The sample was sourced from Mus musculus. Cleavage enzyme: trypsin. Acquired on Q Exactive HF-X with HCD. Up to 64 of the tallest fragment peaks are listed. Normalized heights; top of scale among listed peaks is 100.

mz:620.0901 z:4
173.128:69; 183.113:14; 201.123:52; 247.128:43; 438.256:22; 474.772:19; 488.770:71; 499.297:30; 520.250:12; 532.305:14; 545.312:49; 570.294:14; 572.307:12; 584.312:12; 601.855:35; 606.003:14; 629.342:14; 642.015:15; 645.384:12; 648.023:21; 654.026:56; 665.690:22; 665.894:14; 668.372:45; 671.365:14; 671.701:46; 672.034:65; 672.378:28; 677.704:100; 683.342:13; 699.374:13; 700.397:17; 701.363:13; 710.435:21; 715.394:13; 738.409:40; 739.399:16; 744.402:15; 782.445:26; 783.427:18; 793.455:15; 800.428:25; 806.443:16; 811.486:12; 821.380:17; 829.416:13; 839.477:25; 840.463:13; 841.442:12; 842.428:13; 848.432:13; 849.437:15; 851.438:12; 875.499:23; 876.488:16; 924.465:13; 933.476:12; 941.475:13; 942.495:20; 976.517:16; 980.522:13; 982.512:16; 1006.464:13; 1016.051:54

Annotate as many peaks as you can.
y2 +LD 247.128, y17 2+ 848.432, b5 570.294, b7 +VL 782.445, b8 +G 839.477, b9 +H 976.517, b9 2+ 488.770, b10 2+ +I 545.312, b11 2+ +L 601.855, b12 2+ +K 665.894, b15 2+ +PGT 793.455, b17 3+ +TE 606.003, b19 2+ +SG 980.522, b19 3+ 654.026, b20 2+ +A 1016.051, b20 3+ 677.704, b21 3+ +L 715.394, b22 3+ +S 744.402

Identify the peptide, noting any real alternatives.
1. RTSPQVLGHILKPGTTESGALSLD: confident

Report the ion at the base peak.
For m/z 677.704, the assignment is b20 3+: the first 20 residues (RTSPQVLGHILKPGTTESGA), charge 3+.

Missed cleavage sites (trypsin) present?
The number of missed sites is 1: after R1.